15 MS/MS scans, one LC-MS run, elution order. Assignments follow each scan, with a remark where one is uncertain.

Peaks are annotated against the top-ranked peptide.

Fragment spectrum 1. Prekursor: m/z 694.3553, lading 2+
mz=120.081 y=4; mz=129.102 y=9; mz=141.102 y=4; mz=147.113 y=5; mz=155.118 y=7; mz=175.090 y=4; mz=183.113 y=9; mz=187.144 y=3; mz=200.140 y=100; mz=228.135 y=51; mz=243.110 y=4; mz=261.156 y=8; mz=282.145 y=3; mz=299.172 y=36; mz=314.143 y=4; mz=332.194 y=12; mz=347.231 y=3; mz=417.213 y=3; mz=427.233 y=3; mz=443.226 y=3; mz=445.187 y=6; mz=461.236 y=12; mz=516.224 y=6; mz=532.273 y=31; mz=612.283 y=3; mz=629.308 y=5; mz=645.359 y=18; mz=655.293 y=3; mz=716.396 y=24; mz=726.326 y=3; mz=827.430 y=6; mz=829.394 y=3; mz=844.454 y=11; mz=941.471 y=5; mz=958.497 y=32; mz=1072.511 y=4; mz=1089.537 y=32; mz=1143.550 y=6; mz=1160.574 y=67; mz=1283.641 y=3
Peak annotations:
ion	m/z
y1 +K	147.113
y2 +N	261.156
y3 +A	332.194
y4 +E	461.236
y5 +A	532.273
y6 +I	645.359
y7 +A	716.396
y8 +Q	844.454
y9 +N	958.497
y10 +M	1089.537
y11 +A	1160.574
b2 +NI	228.135
b3 +A	299.172
y1-H2O	129.102
y4-H2O	443.226
y8-NH3	827.430
y9-NH3	941.471
y10-NH3	1072.511
y11-NH3	1143.550
b3-NH3	282.145
b6-NH3	655.293
b7-NH3	726.326
a2	200.140
NQ internal	243.110
NQAI internal	427.233
AMNQ internal	445.187
Assignment: NIAMNQAIAEANK, probability 99%
PTMs: none
Intensity explained: 89%

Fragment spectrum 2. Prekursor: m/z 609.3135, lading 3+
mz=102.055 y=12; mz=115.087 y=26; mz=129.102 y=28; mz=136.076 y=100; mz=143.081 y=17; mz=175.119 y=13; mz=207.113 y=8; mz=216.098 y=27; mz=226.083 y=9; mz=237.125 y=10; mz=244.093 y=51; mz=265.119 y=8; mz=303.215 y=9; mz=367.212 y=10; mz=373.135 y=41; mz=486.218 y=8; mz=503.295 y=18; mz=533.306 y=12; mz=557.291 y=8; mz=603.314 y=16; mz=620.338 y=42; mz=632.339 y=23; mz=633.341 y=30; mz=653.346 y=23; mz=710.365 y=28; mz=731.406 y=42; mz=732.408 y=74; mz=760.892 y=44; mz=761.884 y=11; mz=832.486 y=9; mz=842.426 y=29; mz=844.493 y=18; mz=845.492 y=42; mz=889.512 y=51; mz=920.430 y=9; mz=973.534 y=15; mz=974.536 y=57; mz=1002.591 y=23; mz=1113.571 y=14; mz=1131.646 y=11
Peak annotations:
ion	m/z
y1 +R	175.119
y2 +K	303.215
y4 +TE	533.306
y5 +S	620.338
y6^2+ +L	367.212
y7 +V	832.486
y8 +G	889.512
y9 +L	1002.591
y10 +E	1131.646
y11^2+ +C[+71.0371]	653.346
y12^2+ +N	710.365
y13^2+ +T	760.892
y14^2+ +Y	842.426
b2 +AA	143.081
a2	115.087
precursor-H2O^3+	603.314
TN internal	216.098
YT-CO internal	237.125
YT internal	265.119
Imm-E	102.055
Imm-Y	136.076
Assignment: AAYTNC[+71.0371]ELGVLSTEKR, probability 90%

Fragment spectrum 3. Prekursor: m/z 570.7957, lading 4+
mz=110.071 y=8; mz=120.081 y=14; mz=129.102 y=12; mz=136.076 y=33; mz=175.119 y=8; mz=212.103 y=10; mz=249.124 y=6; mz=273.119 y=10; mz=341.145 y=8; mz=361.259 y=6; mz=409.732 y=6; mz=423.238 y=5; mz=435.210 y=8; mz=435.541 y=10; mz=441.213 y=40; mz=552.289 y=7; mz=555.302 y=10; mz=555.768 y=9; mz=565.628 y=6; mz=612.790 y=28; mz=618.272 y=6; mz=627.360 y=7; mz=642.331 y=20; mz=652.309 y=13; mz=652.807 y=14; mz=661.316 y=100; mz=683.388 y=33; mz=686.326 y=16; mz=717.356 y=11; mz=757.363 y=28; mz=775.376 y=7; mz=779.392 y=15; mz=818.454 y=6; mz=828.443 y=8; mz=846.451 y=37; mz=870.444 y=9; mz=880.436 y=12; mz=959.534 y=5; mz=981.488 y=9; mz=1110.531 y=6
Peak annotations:
ion	m/z
y1 +R	175.119
y5	555.302
y6 +S	642.331
y7 +H	779.392
y8 +T	880.436
y9 +T	981.488
y10 +E	1110.531
y10^2+	555.768
y11^2+ +N	612.790
y12^2+ +P	661.316
y12^3+	441.213
b4	423.238
b6 +FL	683.388
b7 +Y	846.451
b8 +L	959.534
y12-H2O^2+	652.309
y12-NH3^2+	652.807
b5-H2O	552.289
b7-H2O	828.443
a7	818.454
PN internal	212.103
TF internal	249.124
PNE internal	341.145
Imm-H	110.071
Imm-F	120.081
Imm-Y	136.076
Assignment: AIHTFLYLPNETTHSGSHVR, probability 99%
PTMs: none
Intensity explained: 77%

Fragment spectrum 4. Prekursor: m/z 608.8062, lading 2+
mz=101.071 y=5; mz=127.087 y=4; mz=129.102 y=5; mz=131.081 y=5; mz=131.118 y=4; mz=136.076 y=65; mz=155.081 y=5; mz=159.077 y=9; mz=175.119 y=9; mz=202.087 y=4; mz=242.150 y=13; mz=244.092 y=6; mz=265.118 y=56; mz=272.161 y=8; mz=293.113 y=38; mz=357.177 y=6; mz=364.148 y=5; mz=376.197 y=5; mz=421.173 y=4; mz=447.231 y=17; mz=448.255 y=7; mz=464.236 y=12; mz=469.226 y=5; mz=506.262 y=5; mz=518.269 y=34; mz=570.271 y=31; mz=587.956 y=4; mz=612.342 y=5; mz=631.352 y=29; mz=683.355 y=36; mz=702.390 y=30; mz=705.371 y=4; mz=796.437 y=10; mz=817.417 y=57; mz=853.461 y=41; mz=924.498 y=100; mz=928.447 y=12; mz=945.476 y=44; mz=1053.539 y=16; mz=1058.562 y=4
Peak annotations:
ion	m/z
y1 +R	175.119
y3 +YM	469.226
y4 +T	570.271
y5 +I	683.355
y6 +L	796.437
y7 +G	853.461
y8 +A	924.498
y9 +E	1053.539
b2 +YE	293.113
b3 +A	364.148
b4 +G	421.173
y9-H2O^2+	518.269
a2	265.118
AGL internal	242.150
Imm-Y	136.076
Assignment: YEAGLITYMR, probability 99%
PTMs: none
Intensity explained: 61%

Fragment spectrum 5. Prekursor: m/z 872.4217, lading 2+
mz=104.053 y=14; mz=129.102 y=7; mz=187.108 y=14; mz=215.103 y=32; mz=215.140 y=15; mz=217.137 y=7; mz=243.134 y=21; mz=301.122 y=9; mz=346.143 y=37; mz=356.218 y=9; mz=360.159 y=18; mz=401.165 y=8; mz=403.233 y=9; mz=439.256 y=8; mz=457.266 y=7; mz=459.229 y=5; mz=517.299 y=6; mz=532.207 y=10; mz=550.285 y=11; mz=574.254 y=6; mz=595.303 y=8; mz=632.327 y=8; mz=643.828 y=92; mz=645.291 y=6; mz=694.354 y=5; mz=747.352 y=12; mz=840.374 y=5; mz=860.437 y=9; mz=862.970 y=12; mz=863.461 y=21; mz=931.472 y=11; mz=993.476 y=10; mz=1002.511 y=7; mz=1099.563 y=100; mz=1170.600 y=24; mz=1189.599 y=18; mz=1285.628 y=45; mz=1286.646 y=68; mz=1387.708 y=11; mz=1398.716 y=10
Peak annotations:
ion	m/z
y4	517.299
y5 +D	632.327
y6 +D	747.352
y7 +I	860.437
y8 +A	931.472
y9 +A	1002.511
y10 +P	1099.563
y10^2+	550.285
y11 +A	1170.600
y12 +D	1285.628
y13 +I	1398.716
b2 +DV	215.103
b3 +M	346.143
b4 +I	459.229
b5 +D	574.254
b6 +A	645.291
y1-H2O	129.102
a2	187.108
MID internal	360.159
Imm-M	104.053
Assignment: DVMIDAPAAIDDEQLK, probability 90%
PTMs: none
Intensity explained: 52%

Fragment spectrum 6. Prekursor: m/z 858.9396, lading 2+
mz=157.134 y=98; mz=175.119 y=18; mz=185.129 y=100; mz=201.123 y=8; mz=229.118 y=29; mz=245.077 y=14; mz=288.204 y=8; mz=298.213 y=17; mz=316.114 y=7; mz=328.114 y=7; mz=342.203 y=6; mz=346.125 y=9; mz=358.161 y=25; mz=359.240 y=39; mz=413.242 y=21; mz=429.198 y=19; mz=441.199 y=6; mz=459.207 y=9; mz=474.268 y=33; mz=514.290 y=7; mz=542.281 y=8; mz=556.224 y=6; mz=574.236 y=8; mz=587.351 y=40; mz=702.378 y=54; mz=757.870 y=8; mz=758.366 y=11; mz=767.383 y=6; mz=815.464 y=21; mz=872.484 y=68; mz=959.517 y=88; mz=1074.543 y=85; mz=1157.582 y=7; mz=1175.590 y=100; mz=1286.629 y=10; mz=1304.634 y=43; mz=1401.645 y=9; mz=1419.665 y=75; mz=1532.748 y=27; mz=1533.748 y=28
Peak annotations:
ion	m/z
y1 +R	175.119
y2 +L	288.204
y3 +A	359.240
y4 +D	474.268
y5 +I	587.351
y6 +D	702.378
y7 +L	815.464
y8 +G	872.484
y9 +S	959.517
y10 +D	1074.543
y11 +T	1175.590
y12 +E	1304.634
y13 +D	1419.665
y14 +L	1532.748
b2 +AI	185.129
b3 +L	298.213
b4 +D	413.242
b5 +E	542.281
y11-H2O	1157.582
y12-H2O	1286.629
y13-H2O	1401.645
y14-H2O^2+	757.870
a2	157.134
a5	514.290
LD-CO internal	201.123
LD internal	229.118
DE internal	245.077
DET-H2O internal	328.114
ILD internal	342.203
DET internal	346.125
LDE internal	358.161
LDET internal	459.207
y14-H2O^2+ isotope	758.366
y14 isotope	1533.748
Assignment: AILDETDSGLDIDALR, probability 99%
PTMs: none
Intensity explained: 96%

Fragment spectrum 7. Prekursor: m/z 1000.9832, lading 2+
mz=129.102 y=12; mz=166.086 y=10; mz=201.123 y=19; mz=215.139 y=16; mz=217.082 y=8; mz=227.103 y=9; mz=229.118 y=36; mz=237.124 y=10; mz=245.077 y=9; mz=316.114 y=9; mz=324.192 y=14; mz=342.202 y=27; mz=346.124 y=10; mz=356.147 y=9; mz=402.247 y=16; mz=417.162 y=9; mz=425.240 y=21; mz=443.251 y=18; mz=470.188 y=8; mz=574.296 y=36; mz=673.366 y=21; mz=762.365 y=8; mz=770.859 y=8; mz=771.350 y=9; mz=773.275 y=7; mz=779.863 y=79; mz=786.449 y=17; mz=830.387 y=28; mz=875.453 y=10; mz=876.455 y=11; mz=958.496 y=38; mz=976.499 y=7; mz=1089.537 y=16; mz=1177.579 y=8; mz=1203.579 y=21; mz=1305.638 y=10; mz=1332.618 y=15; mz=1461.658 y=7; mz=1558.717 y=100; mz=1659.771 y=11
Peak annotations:
ion	m/z
y3 +LNR	402.247
y5 +GD	574.296
y6 +V	673.366
y7 +I	786.449
y9 +GD	958.496
y10 +M	1089.537
y11 +N	1203.579
y12 +E	1332.618
y13 +E	1461.658
y14 +P	1558.717
y14^2+	779.863
y15 +T	1659.771
y15^2+	830.387
b2 +EV	229.118
b3 +L	342.202
b4 +T	443.251
y14-H2O^2+	770.859
y14-NH3^2+	771.350
b3-H2O	324.192
b4-H2O	425.240
a2	201.123
LT internal	215.139
PE internal	227.103
PEE internal	356.147
PEEN internal	470.188
Assignment: EVLTPEENMGDIVGDLNR, probability 99%
PTMs: none
Intensity explained: 81%

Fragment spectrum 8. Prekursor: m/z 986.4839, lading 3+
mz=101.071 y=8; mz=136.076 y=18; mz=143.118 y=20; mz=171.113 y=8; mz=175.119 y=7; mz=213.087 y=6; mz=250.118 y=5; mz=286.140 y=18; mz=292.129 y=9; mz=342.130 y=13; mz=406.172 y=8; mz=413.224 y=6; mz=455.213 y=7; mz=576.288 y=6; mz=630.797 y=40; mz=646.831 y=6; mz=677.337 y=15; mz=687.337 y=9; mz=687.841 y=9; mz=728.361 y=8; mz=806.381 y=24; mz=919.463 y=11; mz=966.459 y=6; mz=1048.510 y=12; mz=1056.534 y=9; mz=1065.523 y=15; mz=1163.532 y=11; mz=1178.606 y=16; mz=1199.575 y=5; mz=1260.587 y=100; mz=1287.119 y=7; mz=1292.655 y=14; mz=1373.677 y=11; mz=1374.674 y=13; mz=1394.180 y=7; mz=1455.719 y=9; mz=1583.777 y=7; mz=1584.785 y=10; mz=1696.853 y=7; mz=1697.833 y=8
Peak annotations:
ion	m/z
y1 +R	175.119
y3 +TH	413.224
y4 +Y	576.288
y5 +T	677.337
y6 +E	806.381
y7 +I	919.463
y8 +E	1048.510
y9 +D	1163.532
y10 +P	1260.587
y10^2+	630.797
y11 +L	1373.677
y11^2+	687.337
b2 +GI	171.113
b3 +D	286.140
b9	966.459
b10 +V	1065.523
b11 +I	1178.606
b12 +N	1292.655
b12^2+	646.831
b13 +Y	1455.719
b13^2+	728.361
b14 +Q	1583.777
b15 +L	1696.853
a2	143.118
PD internal	213.087
YQ internal	292.129
PDE internal	342.130
NYQ internal	406.172
LPDE internal	455.213
Imm-Q	101.071
Imm-Y	136.076
y11^2+ isotope	687.841
y11 isotope	1374.674
b14 isotope	1584.785
Assignment: GIDVDDITHVINYQLPDEIETYTHR isolated at M+1, probability 85%; or something else, probability 15%
PTMs: none
Intensity explained: 92%

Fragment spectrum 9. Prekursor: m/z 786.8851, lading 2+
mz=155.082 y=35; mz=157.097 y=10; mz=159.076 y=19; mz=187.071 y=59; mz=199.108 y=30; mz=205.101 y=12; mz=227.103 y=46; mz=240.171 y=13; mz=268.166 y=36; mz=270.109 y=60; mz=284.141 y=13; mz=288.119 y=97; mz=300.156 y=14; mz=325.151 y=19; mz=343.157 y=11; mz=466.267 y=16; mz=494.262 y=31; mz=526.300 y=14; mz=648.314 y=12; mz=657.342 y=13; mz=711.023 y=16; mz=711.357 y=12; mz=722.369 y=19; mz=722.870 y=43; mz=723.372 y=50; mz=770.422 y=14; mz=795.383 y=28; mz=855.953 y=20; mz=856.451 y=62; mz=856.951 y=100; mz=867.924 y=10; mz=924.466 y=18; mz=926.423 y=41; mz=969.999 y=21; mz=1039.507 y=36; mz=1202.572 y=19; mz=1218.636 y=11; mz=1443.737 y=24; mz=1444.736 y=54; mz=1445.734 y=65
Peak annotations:
ion	m/z
y6	648.314
y7 +F	795.383
y8 +M	926.423
y9 +L	1039.507
y10 +Y	1202.572
b3 +LAD	300.156
Assignment: LADAYLMFAECAVR, probability 90%

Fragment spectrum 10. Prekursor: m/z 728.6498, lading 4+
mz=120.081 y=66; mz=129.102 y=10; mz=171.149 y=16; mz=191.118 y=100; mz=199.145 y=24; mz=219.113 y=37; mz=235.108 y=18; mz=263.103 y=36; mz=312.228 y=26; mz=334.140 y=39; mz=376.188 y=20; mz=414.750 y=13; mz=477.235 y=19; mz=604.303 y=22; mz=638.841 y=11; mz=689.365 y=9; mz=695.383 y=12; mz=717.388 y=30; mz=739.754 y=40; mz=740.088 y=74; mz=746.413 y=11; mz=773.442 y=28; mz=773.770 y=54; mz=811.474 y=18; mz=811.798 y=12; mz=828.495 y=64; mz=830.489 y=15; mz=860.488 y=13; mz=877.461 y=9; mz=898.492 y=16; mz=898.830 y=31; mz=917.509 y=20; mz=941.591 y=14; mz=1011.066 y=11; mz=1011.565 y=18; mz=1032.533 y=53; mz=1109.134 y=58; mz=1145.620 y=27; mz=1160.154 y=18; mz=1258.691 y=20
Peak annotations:
ion	m/z
y8	828.495
y8^2+	414.750
y9 +L	941.591
y19^2+	1011.066
y21^2+ +PV	1109.134
y21^3+	739.754
y22^3+ +T	773.442
y25^3+ +DFL	898.492
b2 +AF	219.113
b3 +D	334.140
y1-H2O	129.102
y8-NH3	811.474
a2	191.118
FD-CO internal	235.108
FD internal	263.103
DFL internal	376.188
DFLT internal	477.235
Imm-F	120.081
y21^3+ isotope	740.088
y22^3+ isotope	773.770
y25^3+ isotope	898.830
y19^2+ isotope	1011.565
Assignment: AFDFLTPVADKVIAHCELLPSQALGKK, probability 90%

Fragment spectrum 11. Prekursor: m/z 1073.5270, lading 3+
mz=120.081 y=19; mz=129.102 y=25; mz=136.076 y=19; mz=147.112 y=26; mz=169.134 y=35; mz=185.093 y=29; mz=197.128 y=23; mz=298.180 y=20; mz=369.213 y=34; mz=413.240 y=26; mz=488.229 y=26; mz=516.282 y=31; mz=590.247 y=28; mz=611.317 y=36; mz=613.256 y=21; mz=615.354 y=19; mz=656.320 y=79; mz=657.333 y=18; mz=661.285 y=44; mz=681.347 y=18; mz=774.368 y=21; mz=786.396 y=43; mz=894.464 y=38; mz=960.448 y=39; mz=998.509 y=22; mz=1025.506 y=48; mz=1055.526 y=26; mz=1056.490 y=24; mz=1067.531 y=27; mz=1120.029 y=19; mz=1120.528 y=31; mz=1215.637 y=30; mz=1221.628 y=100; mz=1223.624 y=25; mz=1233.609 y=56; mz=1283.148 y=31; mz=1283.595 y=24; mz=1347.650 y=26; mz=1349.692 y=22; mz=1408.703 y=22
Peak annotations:
ion	m/z
y1 +K	147.112
y8	894.464
y9 +M	1025.506
y11 +PV	1221.628
y11^2+	611.317
b2 +SP	185.093
b3 +I	298.180
b4 +A	369.213
b5 +F	516.282
b6 +V	615.354
y1-H2O	129.102
precursor-NH3^3+	1067.531
Imm-F	120.081
Imm-Y	136.076
Assignment: SPIAFVYLHGFGASYAEGEPVMSQLSANFK isolated at M+1, probability 90%
PTMs: none
Intensity explained: 38%

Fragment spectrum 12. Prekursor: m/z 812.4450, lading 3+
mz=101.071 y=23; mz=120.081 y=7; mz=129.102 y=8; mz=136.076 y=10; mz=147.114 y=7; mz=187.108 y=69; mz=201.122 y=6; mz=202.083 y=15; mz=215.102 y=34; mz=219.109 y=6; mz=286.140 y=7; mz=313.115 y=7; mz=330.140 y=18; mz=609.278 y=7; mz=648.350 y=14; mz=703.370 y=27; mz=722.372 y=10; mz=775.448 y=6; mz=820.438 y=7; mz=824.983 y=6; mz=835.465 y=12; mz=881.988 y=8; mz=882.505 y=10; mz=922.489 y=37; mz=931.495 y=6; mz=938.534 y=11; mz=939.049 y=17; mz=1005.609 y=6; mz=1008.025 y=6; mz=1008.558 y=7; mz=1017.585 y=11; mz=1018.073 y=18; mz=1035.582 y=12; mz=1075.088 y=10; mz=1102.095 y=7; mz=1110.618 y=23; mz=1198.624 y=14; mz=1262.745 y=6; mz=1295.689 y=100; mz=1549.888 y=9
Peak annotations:
ion	m/z
y1 +K	147.114
y9	1005.609
y11 +EK	1262.745
y14 +SSL	1549.888
y14^2+	775.448
y15^2+ +V	824.983
y16^2+ +N	881.988
y17^2+ +L	938.534
y19^2+ +GT	1017.585
y20^2+ +D	1075.088
y21^2+ +A	1110.618
b2 +DV	215.102
b3 +A	286.140
b18^2+	931.495
y1-H2O	129.102
y2-NH3	201.122
y19-H2O^2+	1008.558
y21-NH3^2+	1102.095
b18-H2O^2+	922.489
a2	187.108
Imm-Y	136.076
Assignment: DVADGTLNVSSLEKGIYVLELAK isolated at M+1, probability 99%
PTMs: none
Intensity explained: 47%

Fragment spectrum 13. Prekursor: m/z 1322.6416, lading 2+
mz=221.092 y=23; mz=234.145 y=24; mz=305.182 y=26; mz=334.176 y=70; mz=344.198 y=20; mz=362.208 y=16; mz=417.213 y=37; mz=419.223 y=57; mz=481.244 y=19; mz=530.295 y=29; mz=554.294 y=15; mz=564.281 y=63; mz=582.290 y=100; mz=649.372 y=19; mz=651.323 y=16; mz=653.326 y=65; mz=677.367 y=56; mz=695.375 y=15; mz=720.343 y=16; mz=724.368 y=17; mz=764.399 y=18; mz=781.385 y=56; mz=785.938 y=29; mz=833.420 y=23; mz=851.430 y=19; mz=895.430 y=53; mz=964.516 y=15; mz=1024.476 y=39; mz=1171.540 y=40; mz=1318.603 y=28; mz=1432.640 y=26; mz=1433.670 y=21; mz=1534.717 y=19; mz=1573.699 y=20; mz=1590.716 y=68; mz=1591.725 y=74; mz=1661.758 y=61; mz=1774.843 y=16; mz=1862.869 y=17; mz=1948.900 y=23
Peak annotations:
ion	m/z
y2 +SK	234.145
y3 +A	305.182
y4 +N	419.223
y6 +AY	653.326
y7 +A	724.368
y8 +G	781.385
y9 +N	895.430
y10 +E	1024.476
y11 +F	1171.540
y12 +F	1318.603
y13 +N	1432.640
y15 +GT	1590.716
y16 +A	1661.758
y17 +L	1774.843
y19 +SS	1948.900
b2 +GY	221.092
b3 +I	334.176
b4 +F	481.244
b5 +T	582.290
b6 +I	695.375
y15-NH3	1573.699
b5-H2O	564.281
b6-H2O	677.367
b7-H2O	764.399
b8-H2O	851.430
b9-H2O	964.516
a5	554.294
IFT-H2O internal	344.198
IFT internal	362.208
y15 isotope	1591.725
Assignment: GYIFTISSLAGTNFFENGAAYNASK isolated at M+1, probability 99%
PTMs: none
Intensity explained: 84%

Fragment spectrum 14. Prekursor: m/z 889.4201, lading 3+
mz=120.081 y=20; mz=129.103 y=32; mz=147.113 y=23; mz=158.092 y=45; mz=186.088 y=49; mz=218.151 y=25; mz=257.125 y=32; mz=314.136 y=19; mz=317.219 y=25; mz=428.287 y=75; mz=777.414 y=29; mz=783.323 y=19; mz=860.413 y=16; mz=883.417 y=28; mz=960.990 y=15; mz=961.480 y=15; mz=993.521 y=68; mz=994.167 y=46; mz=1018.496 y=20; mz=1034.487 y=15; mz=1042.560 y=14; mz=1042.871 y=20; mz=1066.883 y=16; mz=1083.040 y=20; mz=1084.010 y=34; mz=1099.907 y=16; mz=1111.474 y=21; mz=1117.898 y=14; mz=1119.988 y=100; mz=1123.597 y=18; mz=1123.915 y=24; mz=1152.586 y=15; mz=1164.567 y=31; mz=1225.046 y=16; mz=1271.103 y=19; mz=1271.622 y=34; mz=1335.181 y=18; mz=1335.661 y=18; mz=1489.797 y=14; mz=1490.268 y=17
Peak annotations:
ion	m/z
y1 +K	147.113
y2 +A	218.151
y4 +PI	428.287
y18^2+	1034.487
y19^2+ +V	1084.010
y22^3+ +PEW	860.413
b3 +SPE	314.136
b19^2+	1119.988
b21^2+ +PI	1225.046
y1-H2O	129.103
b19-NH3^2+	1111.474
precursor-H2O^3+	883.417
Assignment: SPEWVMNMILNPDGMLKEDPIAK, carrying a calcium ion in place of two protons (+37.947 Da) at an undetermined site, probability 40%; or something else, probability 60%

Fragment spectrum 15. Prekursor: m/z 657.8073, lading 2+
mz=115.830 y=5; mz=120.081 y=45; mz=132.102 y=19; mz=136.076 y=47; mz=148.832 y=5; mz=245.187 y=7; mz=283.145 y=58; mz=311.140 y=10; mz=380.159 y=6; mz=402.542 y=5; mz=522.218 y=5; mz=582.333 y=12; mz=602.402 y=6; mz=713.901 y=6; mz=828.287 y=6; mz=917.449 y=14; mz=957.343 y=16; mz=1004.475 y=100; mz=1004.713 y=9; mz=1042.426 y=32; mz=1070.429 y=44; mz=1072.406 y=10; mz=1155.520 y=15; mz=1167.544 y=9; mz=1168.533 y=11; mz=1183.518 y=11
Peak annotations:
ion	m/z
y1 +I	132.102
y2 +I	245.187
y8	917.449
y9 +S	1004.475
y10 +Y	1167.544
b2 +FY	311.140
b8	957.343
b9 +L	1070.429
b10 +I	1183.518
b3-H2O	380.159
a2	283.145
a10	1155.520
Imm-F	120.081
Imm-Y	136.076
Assignment: FYSYGDAMLII and a sodium ion in place of a proton (+21.982 Da), position not fixed by the fragments, probability 90%

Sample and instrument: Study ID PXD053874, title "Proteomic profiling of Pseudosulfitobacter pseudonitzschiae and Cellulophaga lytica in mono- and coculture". The study covers Cellulophaga lytica and Pseudosulfitobacter pseudonitzschiae. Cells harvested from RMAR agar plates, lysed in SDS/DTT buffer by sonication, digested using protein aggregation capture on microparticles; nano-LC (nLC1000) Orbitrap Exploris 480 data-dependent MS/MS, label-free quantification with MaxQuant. Recorded for this sample: material: cells from agar colonies; medium: RMAR agar (1.2% agar). Peptides were produced with trypsin as the protease. How were the spectra acquired? On Orbitrap Exploris 480, using HCD.